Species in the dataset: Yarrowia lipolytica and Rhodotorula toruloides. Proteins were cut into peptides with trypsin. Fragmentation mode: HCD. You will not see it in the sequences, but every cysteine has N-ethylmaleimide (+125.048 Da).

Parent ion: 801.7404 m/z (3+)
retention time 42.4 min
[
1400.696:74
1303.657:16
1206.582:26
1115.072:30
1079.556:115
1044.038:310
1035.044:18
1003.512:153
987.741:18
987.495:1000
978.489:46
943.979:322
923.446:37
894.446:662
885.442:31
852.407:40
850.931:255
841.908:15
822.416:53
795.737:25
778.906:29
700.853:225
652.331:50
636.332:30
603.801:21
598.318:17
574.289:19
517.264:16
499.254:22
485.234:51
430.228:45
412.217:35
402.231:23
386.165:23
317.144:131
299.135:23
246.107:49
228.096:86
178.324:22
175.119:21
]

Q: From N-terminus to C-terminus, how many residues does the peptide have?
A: 25 residues long.

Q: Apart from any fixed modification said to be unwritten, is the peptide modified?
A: None.

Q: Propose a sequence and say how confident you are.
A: SSAALSVSGSRPPPSVASESSSSIR
Estimated confidence: 99%

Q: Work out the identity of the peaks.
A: y1 (175.119), b3-H2O (228.096), b3 (246.107), b4-H2O (299.135), b4 (317.144), a5 (402.231), b5-H2O (412.217), b5 (430.228), b6-H2O (499.254), b6 (517.264), b7-H2O (598.318), y12²⁺ (603.801), y6 (636.332), y13²⁺ (652.331), y14²⁺ (700.853), y15²⁺ (778.906), prec-H2O³⁺ (795.737), y16²⁺ (822.416), y17²⁺ (850.931), y8 (852.407), y18-H2O²⁺ (885.442), y18²⁺ (894.446), y9 (923.446), y19²⁺ (943.979), y20-H2O²⁺ (978.489), y20²⁺ (987.495), b11 (1003.512), y21-H2O²⁺ (1035.044), y21²⁺ (1044.038), y22²⁺ (1079.556), y12 (1206.582), y13 (1303.657), y14 (1400.696)

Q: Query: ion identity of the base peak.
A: The ion y20²⁺ gives the peak at m/z 987.495; it corresponds to the last 20 residues (SVSGSRPPPSVASESSSSIR), charge 2+.

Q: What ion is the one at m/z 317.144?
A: The peak at m/z 317.144 comes from b4, that is, the first 4 residues (SSAA), charge 1+.